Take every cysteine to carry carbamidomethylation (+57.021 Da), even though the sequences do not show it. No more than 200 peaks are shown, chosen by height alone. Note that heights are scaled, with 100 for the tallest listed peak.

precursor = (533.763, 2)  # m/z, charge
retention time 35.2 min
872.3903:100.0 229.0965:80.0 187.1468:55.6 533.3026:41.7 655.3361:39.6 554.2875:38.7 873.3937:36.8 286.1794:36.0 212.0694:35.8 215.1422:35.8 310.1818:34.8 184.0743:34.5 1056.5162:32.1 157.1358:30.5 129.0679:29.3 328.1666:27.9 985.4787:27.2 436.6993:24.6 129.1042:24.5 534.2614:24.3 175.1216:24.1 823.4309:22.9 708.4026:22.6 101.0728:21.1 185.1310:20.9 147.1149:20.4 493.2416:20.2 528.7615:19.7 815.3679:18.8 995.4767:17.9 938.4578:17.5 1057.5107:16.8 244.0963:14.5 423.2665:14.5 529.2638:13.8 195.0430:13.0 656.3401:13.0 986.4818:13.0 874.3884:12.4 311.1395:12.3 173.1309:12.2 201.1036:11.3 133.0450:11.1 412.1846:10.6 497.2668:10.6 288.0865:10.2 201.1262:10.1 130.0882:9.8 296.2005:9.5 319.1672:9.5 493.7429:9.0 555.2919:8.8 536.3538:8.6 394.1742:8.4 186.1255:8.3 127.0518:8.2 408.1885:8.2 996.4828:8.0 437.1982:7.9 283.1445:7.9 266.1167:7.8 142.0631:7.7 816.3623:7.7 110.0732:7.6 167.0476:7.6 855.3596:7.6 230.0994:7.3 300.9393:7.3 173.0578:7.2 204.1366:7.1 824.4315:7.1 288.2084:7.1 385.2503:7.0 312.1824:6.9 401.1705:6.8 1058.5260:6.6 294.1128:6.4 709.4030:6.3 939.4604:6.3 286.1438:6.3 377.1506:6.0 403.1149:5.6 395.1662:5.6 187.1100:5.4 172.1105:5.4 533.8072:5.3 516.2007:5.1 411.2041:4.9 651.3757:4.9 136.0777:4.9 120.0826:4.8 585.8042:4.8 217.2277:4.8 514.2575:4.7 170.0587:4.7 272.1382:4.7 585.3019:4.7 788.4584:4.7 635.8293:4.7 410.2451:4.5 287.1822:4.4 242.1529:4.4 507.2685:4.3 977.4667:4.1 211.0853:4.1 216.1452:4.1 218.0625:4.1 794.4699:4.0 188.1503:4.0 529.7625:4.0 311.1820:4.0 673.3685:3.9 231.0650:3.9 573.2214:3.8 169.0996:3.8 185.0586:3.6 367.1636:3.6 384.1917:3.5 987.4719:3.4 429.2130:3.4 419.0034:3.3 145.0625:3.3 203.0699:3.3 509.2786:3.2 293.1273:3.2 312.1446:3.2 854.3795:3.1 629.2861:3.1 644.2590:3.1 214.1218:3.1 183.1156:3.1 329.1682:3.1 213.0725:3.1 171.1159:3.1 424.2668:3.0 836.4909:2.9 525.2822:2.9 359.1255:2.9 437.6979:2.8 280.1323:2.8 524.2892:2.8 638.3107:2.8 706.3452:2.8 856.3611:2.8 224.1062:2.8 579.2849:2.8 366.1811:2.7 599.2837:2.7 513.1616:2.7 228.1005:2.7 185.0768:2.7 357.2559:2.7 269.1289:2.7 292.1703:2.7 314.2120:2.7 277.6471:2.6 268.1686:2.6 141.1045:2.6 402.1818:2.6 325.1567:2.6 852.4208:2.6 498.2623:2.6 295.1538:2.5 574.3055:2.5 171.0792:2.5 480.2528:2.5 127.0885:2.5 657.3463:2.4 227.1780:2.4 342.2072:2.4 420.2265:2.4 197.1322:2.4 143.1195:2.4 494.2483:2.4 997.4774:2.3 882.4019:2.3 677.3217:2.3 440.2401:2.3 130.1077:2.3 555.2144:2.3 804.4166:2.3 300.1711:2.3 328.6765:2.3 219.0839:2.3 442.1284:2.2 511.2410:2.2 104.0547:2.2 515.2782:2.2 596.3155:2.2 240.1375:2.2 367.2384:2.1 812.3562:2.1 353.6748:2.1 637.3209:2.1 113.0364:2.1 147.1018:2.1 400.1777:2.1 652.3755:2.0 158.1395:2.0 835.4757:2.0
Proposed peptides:
1) AGDN[Deamidated]GDIIYK	99%
Theoretical neutral mass: 1065.4979 Da; Matched intensity: 18%; Species: Carnobacterium divergens; Precursor neutral mass: 1065.511 Da
Fragment assignments: y1+ = 147.1149 | y2+ = 310.1818 | y3+ = 423.2665 | y4+ = 536.3538 | y5+ = 651.3757 | y6+ = 708.4026 | y7+ = 823.4309 | y8+ = 938.4578 | y9+ = 995.4767 | b2+ = 129.0679 | b3+ = 244.0963 | b4+ = 359.1255 | b7+ = 644.2590 | y1-H2O+ = 129.1042 | y1-NH3+ = 130.0882 | y2-H2O+ = 292.1703 | y9-H2O+ = 977.4667 | b6-H2O+ = 513.1616 | a2+ = 101.0728 | imm Y = 136.0777 | y1-H2O+ M+1 = 130.1077 | y2+ M+1 = 311.1820 | y3+ M+1 = 424.2668 | y5+ M+1 = 652.3755 | y6+ M+1 = 709.4030 | y7+ M+1 = 824.4315 | y8+ M+1 = 939.4604 | y9+ M+1 = 996.4828 | y9+ M+2 = 997.4774

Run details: Conditions of this sample: material: bacterial cells; medium: meat simulation medium; time: exponential growth phase. Cleaved with trypsin. Spectra were recorded on Q Exactive HF-X using HCD fragmentation.